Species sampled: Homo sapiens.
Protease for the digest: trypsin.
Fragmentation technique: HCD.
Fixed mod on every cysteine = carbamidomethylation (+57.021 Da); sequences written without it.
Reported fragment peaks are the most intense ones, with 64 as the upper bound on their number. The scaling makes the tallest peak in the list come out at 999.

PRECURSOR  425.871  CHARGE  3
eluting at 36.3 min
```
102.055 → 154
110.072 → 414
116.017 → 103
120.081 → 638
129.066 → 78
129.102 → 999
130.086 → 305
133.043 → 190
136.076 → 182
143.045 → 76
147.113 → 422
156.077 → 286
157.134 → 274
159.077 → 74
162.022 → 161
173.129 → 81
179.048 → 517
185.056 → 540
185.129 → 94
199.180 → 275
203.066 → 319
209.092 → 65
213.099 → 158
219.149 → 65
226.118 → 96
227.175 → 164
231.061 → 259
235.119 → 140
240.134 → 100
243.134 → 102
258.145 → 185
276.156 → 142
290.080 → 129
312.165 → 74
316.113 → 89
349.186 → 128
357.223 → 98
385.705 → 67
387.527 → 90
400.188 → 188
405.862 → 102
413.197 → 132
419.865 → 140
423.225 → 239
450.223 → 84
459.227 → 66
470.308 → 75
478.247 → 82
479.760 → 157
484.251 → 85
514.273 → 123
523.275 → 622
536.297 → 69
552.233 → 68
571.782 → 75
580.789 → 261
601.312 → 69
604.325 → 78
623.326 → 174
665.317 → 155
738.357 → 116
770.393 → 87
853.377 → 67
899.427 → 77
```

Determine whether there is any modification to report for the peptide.
Nope.

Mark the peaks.
imm E (102.055), imm H (110.072), imm F (120.081), y1-H2O (129.102), y1-NH3 (130.086), y1 (147.113), a2 (203.066), b2 (231.061), y2-H2O (258.145), y2 (276.156), y8 3+ (349.186), internal-SLR (357.223), y9 3+ (387.527), precursor-H2O 3+ (419.865), y3 (423.225), y7 2+ (479.760), y8-H2O 2+ (514.273), y8 2+ (523.275), internal-LREH (536.297), y9-H2O 2+ (571.782), y9 2+ (580.789), b7 (853.377)

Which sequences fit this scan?
DDSLREHFEK
Certainty: near certain, 99%